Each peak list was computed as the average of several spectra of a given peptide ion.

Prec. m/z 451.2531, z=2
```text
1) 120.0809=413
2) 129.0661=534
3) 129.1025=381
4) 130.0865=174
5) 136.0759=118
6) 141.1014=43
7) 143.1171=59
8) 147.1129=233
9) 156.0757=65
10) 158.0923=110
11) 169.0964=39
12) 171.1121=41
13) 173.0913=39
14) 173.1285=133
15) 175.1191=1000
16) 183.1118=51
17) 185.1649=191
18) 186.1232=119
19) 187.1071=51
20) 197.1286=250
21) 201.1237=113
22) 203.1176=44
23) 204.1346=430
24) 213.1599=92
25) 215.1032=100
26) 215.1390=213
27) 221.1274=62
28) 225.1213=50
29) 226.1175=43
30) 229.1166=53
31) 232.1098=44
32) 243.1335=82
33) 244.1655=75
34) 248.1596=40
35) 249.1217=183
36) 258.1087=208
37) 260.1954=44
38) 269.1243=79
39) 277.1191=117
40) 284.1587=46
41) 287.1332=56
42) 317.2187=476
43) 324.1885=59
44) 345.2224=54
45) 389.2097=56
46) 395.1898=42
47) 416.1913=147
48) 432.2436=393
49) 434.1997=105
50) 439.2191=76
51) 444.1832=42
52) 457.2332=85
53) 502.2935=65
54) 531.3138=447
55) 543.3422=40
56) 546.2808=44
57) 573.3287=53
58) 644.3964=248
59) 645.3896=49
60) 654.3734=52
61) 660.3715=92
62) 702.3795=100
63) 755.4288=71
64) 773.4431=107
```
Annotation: {"147.1129": "y1+ +K", "204.1346": "y2+ +G", "317.2187": "y3+ +L", "432.2436": "y4+ +D", "531.3138": "y5+ +V", "644.3964": "y6+ +I", "773.4431": "y7+ +E", "129.0661": "b2+ +GA", "258.1087": "b3+ +E", "129.1025": "y1-H2O+", "130.0865": "y1-NH3+", "186.1232": "y2-H2O+", "187.1071": "y2-NH3+", "755.4288": "y7-H2O+", "457.2332": "internal-EIVD", "645.3896": "y6+ M+1"}
Call: GAEIVDLGK
Est. probability: 99%
Modifications: none
Chemical formula: C39H68N10O14
Calculated monoisotopic mass: 900.4916 Da
Matched intensity: 44%
From protein: Dual-action ribosomal maturation protein DarP (darP, P0A8X0)
Residues: 43-51
Order not fixed by the main ion series: G1-A2

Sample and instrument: The biological material was derived from Escherichia coli. The technique used to fragment the peptides was HCD.